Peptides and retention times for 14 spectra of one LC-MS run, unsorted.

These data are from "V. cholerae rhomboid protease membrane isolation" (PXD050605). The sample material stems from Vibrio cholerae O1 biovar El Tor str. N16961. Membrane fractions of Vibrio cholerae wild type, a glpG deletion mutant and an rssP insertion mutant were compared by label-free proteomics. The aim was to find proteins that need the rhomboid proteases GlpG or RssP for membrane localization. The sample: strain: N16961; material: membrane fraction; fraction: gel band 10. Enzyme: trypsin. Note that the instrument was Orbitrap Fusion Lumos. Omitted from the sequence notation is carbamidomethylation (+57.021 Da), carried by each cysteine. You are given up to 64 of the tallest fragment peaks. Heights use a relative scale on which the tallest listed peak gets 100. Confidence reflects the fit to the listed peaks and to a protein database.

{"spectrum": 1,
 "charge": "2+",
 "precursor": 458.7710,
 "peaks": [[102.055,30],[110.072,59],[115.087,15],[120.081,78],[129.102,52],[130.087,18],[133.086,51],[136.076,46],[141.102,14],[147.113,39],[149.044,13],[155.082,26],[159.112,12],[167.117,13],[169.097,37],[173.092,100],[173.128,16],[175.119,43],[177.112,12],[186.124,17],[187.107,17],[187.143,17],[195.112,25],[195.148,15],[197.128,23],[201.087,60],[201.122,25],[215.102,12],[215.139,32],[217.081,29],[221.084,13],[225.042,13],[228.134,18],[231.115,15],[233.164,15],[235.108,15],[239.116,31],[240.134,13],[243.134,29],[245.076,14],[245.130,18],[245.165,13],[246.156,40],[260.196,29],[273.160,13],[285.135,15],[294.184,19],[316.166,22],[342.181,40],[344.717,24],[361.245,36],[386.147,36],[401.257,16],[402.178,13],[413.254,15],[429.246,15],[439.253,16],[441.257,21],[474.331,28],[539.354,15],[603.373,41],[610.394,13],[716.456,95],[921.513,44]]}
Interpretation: AELEITLK (prob. 99%)
Assignments:
147.113	y1
260.196	y2
361.245	y3
474.331	y4
603.373	y5
716.456	y6
201.087	b2
129.102	y1-H2O
130.087	y1-NH3
173.092	a2
102.055	Imm-E
Recorded at 20.0 min

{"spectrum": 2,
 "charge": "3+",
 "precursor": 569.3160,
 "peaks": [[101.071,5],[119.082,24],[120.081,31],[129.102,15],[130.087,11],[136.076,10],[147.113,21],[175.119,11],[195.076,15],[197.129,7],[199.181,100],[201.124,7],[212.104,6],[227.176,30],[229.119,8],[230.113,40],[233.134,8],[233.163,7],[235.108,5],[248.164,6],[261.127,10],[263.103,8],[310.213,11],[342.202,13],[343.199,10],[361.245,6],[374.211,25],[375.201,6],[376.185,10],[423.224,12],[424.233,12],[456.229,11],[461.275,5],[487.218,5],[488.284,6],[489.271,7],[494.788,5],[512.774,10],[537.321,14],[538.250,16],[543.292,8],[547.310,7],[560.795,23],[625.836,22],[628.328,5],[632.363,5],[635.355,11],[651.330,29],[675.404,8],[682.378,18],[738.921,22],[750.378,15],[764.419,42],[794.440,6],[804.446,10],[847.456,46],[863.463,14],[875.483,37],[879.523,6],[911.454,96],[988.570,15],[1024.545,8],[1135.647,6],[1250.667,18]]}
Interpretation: TQLIDFIAEKADLTK (prob. 99%)
Assignments:
147.113	y1
248.164	y2
361.245	y3
547.310	y5
675.404	y6
804.446	y7
875.483	y8
988.570	y9
494.788	y9^2
1135.647	y10
1250.667	y11
625.836	y11^2
682.378	y12^2
738.921	y13^2
230.113	b2
343.199	b3
129.102	y1-H2O
130.087	y1-NH3
794.440	y14-NH3^2
212.104	b2-H2O
342.202	internal-LID
376.185	internal-IDF
489.271	internal-LIDF
101.071	Imm-Q
120.081	Imm-F
Recorded at 22.7 min

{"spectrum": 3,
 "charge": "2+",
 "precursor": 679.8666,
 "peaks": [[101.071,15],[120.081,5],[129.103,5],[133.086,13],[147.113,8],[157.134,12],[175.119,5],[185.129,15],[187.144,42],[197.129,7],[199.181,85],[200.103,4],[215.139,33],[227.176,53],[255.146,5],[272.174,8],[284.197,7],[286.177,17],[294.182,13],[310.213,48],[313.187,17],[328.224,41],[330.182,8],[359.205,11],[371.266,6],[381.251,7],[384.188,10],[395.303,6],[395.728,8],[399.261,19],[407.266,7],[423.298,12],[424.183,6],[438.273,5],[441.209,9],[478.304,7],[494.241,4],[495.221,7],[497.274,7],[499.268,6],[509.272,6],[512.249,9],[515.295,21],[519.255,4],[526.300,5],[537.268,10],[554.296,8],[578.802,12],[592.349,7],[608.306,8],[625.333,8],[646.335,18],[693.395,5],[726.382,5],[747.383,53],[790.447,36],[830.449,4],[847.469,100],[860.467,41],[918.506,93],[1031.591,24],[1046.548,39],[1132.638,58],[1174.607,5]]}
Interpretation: LAQWLTMGVSPR (prob. 99%)
Assignments:
175.119	y1
272.174	y2
359.205	y3
515.295	y5
646.335	y6
747.383	y7
860.467	y8
1046.548	y9
1174.607	y10
185.129	b2
313.187	b3
499.268	b4
255.146	y2-NH3
578.802	y10-H2O^2
157.134	a2
101.071	Imm-Q
Recorded at 22.4 min

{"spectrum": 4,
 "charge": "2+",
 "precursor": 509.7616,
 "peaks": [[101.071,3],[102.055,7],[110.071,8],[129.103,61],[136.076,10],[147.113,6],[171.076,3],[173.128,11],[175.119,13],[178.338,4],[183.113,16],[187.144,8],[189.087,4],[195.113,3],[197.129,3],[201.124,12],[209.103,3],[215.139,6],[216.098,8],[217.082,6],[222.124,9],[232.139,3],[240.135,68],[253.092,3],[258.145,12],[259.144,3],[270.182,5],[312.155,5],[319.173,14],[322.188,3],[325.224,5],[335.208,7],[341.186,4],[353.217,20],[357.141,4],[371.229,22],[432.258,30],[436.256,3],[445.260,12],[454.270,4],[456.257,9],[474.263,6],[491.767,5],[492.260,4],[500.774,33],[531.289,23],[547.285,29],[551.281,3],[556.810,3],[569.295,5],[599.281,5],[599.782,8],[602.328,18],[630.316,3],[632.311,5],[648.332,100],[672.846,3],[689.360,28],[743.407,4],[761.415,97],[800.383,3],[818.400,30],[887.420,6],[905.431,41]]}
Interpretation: ISESAGGIER (prob. 99%)
Assignments:
175.119	y1
474.263	y4
531.289	y5
602.328	y6
689.360	y7
818.400	y8
905.431	y9
201.124	b2
456.257	y4-H2O
800.383	y8-H2O
887.420	y9-H2O
183.113	b2-H2O
312.155	b3-H2O
173.128	a2
216.098	internal-SAG
102.055	Imm-E
Probably co-isolated: EKITDISGR (2+), giving y2 232.139, b2 258.145, y3 319.173, b3 371.229, y4 432.258, y5 547.285, y6 648.332, y7 761.415
Recorded at 13.3 min

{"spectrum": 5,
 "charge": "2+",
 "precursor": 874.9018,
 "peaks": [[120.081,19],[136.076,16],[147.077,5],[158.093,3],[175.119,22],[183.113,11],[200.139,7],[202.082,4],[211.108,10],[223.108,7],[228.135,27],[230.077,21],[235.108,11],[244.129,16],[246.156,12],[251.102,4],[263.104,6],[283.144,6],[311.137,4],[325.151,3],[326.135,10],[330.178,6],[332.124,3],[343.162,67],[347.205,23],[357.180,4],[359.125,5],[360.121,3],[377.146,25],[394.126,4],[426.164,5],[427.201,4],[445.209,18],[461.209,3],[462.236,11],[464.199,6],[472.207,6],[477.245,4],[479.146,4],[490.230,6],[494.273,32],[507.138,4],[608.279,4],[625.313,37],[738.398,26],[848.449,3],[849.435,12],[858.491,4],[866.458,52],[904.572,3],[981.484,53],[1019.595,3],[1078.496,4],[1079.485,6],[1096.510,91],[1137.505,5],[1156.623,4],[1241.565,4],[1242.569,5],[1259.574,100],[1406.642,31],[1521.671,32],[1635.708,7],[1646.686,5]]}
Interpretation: INDFYDDQLMFTAR (prob. 99%)
Assignments:
175.119	y1
246.156	y2
347.205	y3
494.273	y4
625.313	y5
738.398	y6
866.458	y7
981.484	y8
1096.510	y9
1259.574	y10
1406.642	y11
1521.671	y12
1635.708	y13
228.135	b2
343.162	b3
490.230	b4
158.093	y1-NH3
330.178	y3-NH3
477.245	y4-NH3
848.449	y7-H2O
849.435	y7-NH3
1078.496	y9-H2O
1079.485	y9-NH3
1241.565	y10-H2O
211.108	b2-NH3
325.151	b3-H2O
326.135	b3-NH3
200.139	a2
462.236	a4
202.082	internal-ND-CO
230.077	internal-ND
235.108	internal-DF-CO
263.104	internal-DF
283.144	internal-FY-CO
311.137	internal-FY
357.180	internal-DQL
377.146	internal-NDF
394.126	internal-YDD
426.164	internal-DFY
472.207	internal-DDQL
120.081	Imm-F
136.076	Imm-Y
1242.569	y10-H2O M+1
Recorded at 22.7 min

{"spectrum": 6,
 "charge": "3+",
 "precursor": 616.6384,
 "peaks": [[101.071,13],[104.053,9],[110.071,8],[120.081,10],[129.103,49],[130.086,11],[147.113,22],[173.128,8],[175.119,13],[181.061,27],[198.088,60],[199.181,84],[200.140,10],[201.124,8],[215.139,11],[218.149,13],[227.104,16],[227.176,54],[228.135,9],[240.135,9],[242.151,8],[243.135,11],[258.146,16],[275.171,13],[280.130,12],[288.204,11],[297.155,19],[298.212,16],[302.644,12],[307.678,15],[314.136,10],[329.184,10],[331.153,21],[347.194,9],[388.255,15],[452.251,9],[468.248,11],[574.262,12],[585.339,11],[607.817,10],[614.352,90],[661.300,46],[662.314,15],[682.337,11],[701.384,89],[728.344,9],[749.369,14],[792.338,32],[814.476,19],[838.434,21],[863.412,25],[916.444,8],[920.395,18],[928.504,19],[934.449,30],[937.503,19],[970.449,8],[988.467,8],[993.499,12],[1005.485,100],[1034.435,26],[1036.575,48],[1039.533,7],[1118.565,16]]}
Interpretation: KAEQM(ox)GMQNLSPELQK (prob. 99%)
Assignments:
147.113	y1
275.171	y2
388.255	y3
614.352	y5
307.678	y5^2
701.384	y6
814.476	y7
928.504	y8
200.140	b2
329.184	b3
302.644	b5^2
661.300	b6
331.153	b6^2
792.338	b7
920.395	b8
1034.435	b9
574.262	b10^2
129.103	y1-H2O
130.086	y1-NH3
258.146	y2-NH3
1039.533	y9-NH3
728.344	b7-CH4SO
314.136	internal-SPE
468.248	internal-PELQ
101.071	Imm-Q
104.053	Imm-M
Recorded at 16.1 min

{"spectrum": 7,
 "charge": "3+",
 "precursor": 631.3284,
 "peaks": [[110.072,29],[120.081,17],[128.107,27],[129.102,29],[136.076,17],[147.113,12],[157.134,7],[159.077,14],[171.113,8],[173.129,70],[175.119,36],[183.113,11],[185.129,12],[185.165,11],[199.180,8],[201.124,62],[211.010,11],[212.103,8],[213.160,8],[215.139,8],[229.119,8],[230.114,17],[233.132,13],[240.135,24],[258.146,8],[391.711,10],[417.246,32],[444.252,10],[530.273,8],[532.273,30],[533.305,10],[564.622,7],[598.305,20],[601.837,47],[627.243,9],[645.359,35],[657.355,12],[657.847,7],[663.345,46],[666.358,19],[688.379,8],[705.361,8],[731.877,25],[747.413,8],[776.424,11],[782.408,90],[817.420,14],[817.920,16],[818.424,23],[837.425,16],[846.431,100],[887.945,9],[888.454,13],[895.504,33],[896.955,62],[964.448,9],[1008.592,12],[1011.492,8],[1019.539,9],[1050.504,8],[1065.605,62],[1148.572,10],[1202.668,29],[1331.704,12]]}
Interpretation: VTGATMEHGLLHIDLER (prob. 99%)
Assignments:
175.119	y1
417.246	y3
532.273	y4
645.359	y5
391.711	y6^2
895.504	y7
1008.592	y8
1065.605	y9
533.305	y9^2
1202.668	y10
601.837	y10^2
1331.704	y11
666.358	y11^2
731.877	y12^2
817.920	y14^2
846.431	y15^2
564.622	y15^3
896.955	y16^2
598.305	y16^3
201.124	b2
258.146	b3
657.355	y11-H2O^2
657.847	y11-NH3^2
837.425	y15-H2O^2
887.945	y16-H2O^2
183.113	b2-H2O
240.135	b3-H2O
173.129	a2
159.077	internal-TG
171.113	internal-GL
212.103	internal-TGA-H2O
229.119	internal-ID
230.114	internal-TGA
110.072	Imm-H
818.424	y14^2 M+1
888.454	y16-H2O^2 M+1
Recorded at 21.1 min

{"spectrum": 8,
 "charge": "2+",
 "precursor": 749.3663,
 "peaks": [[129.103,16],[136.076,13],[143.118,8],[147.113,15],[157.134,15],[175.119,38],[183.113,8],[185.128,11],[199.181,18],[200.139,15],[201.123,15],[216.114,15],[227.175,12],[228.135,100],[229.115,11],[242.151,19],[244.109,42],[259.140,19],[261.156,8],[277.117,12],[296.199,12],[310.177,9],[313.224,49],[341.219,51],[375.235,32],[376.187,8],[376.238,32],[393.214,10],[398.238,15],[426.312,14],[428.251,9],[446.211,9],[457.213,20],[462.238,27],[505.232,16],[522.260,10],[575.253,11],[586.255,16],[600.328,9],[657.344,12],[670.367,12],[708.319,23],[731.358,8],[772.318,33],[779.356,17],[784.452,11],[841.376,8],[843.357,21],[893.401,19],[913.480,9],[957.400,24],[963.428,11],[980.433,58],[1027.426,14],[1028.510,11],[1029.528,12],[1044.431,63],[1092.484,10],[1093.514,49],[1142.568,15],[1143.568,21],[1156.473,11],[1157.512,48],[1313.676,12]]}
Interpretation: GGLILSNAGEEM(ox)YK (prob. 99%)
Assignments:
147.113	y1
310.177	y2
457.213	y3
586.255	y4
772.318	y6
843.357	y7
957.400	y8
1044.431	y9
1157.512	y10
228.135	b3
341.219	b4
129.103	y1-H2O
393.214	y3-CH4SO
522.260	y4-CH4SO
708.319	y6-CH4SO
779.356	y7-CH4SO
893.401	y8-CH4SO
980.433	y9-CH4SO
1093.514	y10-CH4SO
200.139	a3
313.224	a4
428.251	internal-ILSN
136.076	Imm-Y
Recorded at 19.2 min

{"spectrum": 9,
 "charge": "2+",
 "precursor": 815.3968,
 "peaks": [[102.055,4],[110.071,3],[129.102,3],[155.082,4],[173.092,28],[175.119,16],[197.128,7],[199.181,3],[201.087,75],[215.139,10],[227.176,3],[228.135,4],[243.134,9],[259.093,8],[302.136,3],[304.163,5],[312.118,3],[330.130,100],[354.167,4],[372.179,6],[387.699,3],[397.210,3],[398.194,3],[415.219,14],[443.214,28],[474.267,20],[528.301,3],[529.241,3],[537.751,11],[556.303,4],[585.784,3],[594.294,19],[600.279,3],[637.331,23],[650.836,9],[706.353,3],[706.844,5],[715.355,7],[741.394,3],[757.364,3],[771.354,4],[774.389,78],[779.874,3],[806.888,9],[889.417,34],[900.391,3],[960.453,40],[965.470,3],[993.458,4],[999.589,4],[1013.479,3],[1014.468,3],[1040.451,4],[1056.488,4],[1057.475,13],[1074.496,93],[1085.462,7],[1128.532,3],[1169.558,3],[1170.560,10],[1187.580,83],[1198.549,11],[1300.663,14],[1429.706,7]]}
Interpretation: AEEILNADHYGLER (prob. 99%)
Assignments:
175.119	y1
304.163	y2
474.267	y4
637.331	y5
774.389	y6
889.417	y7
960.453	y8
1074.496	y9
537.751	y9^2
1187.580	y10
594.294	y10^2
1300.663	y11
650.836	y11^2
1429.706	y12
715.355	y12^2
779.874	y13^2
201.087	b2
330.130	b3
443.214	b4
556.303	b5
993.458	b9
757.364	y6-NH3
1056.488	y9-H2O
1057.475	y9-NH3
529.241	y9-NH3^2
1170.560	y10-NH3
585.784	y10-NH3^2
706.353	y12-H2O^2
706.844	y12-NH3^2
312.118	b3-H2O
173.092	a2
302.136	a3
415.219	a4
528.301	a5
965.470	a9
806.888	prec-NH3^2
199.181	internal-IL-CO
215.139	internal-EI-CO
227.176	internal-IL
228.135	internal-LN
243.134	internal-EI
259.093	internal-EE
354.167	internal-EEI-H2O
372.179	internal-EEI
102.055	Imm-E
110.071	Imm-H
Recorded at 19.1 min

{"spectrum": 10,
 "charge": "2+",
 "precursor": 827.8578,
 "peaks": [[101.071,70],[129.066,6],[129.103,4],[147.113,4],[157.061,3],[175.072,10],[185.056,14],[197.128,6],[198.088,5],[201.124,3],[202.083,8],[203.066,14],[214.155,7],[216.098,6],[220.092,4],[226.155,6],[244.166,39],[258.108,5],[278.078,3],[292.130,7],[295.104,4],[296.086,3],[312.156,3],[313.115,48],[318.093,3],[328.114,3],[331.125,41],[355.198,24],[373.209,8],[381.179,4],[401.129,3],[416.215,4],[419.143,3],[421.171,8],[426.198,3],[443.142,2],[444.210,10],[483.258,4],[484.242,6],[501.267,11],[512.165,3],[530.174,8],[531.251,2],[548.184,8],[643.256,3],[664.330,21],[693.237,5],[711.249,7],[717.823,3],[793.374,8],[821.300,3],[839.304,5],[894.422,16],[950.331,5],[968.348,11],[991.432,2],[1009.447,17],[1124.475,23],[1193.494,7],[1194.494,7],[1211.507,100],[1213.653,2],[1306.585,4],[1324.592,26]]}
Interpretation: DSQISDDTEYQEPK (prob. 99%)
Assignments:
147.113	y1
244.166	y2
373.209	y3
501.267	y4
664.330	y5
793.374	y6
894.422	y7
1009.447	y8
1124.475	y9
1211.507	y10
1324.592	y11
203.066	b2
331.125	b3
444.210	b4
129.103	y1-H2O
226.155	y2-H2O
355.198	y3-H2O
483.258	y4-H2O
484.242	y4-NH3
991.432	y8-H2O
1193.494	y10-H2O
1306.585	y11-H2O
717.823	y12-H2O^2
185.056	b2-H2O
313.115	b3-H2O
426.198	b4-H2O
175.072	a2
416.215	a4
198.088	internal-SQ-H2O
201.124	internal-IS
216.098	internal-SQ
258.108	internal-QE
292.130	internal-YQ
318.093	internal-SDD
419.143	internal-SDDT
421.171	internal-EYQ
101.071	Imm-Q
1194.494	y10-H2O M+1
Recorded at 15.5 min

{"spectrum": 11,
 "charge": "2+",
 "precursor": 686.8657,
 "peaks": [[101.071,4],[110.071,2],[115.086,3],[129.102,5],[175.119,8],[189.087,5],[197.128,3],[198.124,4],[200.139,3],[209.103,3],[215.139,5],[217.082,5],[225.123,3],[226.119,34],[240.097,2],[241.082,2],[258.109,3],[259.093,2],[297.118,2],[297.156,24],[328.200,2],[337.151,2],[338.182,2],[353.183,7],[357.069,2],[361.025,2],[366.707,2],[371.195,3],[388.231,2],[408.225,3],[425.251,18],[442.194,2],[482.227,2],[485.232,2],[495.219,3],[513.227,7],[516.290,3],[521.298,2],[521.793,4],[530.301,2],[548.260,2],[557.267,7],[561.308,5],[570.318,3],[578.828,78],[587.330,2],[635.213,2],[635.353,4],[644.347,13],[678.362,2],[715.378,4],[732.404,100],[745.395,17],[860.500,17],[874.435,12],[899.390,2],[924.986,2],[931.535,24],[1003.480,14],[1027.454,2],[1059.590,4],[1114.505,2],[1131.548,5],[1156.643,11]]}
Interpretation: SEPQAKPPTVYR (prob. 99%)
Assignments:
175.119	y1
338.182	y2
635.353	y5
732.404	y6
366.707	y6^2
860.500	y7
931.535	y8
1059.590	y9
530.301	y9^2
1156.643	y10
578.828	y10^2
217.082	b2
442.194	b4
513.227	b5
715.378	y6-NH3
521.298	y9-H2O^2
521.793	y9-NH3^2
570.318	y10-NH3^2
495.219	b5-H2O
189.087	a2
198.124	internal-PQ-CO
200.139	internal-AK
226.119	internal-PQ
297.156	internal-PQA
328.200	internal-QAK
425.251	internal-PQAK
101.071	Imm-Q
Probably co-isolated: ELQEETGAQNVR (2+), giving b3 371.195, y3 388.231, y4 516.290, y5 587.330, y6 644.347, y7 745.395, y8 874.435, y9 1003.480
Recorded at 13.4 min

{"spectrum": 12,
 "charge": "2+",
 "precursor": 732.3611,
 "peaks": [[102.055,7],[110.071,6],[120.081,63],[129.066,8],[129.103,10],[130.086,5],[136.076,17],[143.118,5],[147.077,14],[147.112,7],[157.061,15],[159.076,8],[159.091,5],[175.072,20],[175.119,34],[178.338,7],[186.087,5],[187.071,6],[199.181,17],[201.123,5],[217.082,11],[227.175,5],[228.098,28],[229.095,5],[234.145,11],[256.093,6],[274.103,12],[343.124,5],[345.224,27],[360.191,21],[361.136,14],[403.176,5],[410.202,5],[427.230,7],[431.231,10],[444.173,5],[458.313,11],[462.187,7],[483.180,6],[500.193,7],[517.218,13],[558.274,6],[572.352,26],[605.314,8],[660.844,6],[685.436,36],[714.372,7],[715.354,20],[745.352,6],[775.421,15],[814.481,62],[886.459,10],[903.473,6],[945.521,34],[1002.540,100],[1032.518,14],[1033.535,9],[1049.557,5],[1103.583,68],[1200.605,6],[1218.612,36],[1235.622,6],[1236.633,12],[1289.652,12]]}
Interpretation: SSADTGMELNIGIR (prob. 99%)
Assignments:
175.119	y1
345.224	y3
458.313	y4
572.352	y5
685.436	y6
814.481	y7
945.521	y8
1002.540	y9
1103.583	y10
1218.612	y11
1289.652	y12
175.072	b2
361.136	b4
462.187	b5
1200.605	y11-H2O
157.061	b2-H2O
228.098	b3-H2O
343.124	b4-H2O
444.173	b5-H2O
147.077	a2
159.076	internal-SA
187.071	internal-AD
217.082	internal-DT
256.093	internal-SAD-H2O
274.103	internal-SAD
102.055	Imm-E
Recorded at 25.2 min

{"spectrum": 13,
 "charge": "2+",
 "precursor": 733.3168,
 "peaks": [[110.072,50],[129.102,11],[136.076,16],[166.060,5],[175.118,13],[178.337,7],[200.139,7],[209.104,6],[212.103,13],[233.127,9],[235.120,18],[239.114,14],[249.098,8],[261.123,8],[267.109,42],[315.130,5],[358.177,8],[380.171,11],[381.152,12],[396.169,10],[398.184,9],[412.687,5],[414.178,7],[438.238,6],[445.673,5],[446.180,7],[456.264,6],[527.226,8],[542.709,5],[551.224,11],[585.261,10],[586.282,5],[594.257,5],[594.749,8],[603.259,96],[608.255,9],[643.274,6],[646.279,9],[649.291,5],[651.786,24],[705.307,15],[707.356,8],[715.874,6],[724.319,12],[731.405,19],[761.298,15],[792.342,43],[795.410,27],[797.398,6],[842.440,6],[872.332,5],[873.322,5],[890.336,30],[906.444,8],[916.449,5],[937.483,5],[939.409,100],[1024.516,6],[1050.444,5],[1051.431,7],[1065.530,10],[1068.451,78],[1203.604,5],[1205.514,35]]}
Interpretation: YPHEFSGGQCQR (prob. 99%)
Assignments:
175.118	y1
705.307	y6
792.342	y7
939.409	y8
1068.451	y9
1205.514	y10
603.259	y10^2
651.786	y11^2
261.123	b2
398.184	b3
527.226	b4
446.180	y3-NH3
1050.444	y9-H2O
1051.431	y9-NH3
594.257	y10-H2O^2
594.749	y10-NH3^2
643.274	y11-NH3^2
380.171	b3-H2O
233.127	a2
724.319	prec-H2O^2
235.120	internal-PH
239.114	internal-HE-CO
249.098	internal-HE-H2O
267.109	internal-HE
396.169	internal-HEF-H2O
414.178	internal-HEF
110.072	Imm-H
136.076	Imm-Y
Recorded at 14.0 min

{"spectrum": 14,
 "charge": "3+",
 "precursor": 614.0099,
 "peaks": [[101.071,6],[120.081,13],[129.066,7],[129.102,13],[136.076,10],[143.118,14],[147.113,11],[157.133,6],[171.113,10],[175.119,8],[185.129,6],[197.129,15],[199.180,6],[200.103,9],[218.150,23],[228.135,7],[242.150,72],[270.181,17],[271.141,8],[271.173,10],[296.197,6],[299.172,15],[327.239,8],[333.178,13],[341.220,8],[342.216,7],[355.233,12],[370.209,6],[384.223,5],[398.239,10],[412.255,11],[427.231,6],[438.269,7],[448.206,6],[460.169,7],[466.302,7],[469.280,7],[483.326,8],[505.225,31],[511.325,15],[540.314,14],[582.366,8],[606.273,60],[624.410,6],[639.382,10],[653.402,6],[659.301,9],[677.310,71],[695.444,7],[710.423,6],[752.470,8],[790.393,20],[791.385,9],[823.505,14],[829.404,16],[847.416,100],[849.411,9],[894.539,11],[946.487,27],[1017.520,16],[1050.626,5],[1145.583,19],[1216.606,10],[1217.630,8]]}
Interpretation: GALLGVLAGAAVGLATGDDAK (prob. 99%)
Assignments:
147.113	y1
218.150	y2
333.178	y3
448.206	y4
505.225	y5
606.273	y6
677.310	y7
790.393	y8
847.416	y9
946.487	y10
1017.520	y11
1145.583	y13
1216.606	y14
129.066	b2
242.150	b3
355.233	b4
412.255	b5
511.325	b6
624.410	b7
695.444	b8
752.470	b9
823.505	b10
894.539	b11
1050.626	b13
129.102	y1-H2O
659.301	y7-H2O
829.404	y9-H2O
101.071	a2
327.239	a4
483.326	a6
143.118	internal-LG-CO
157.133	internal-AL-CO
171.113	internal-LG
185.129	internal-AL
200.103	internal-AGA
228.135	internal-AVG
270.181	internal-LGV
271.141	internal-AGAA
299.172	internal-GAAV
341.220	internal-GVLA
Recorded at 24.8 min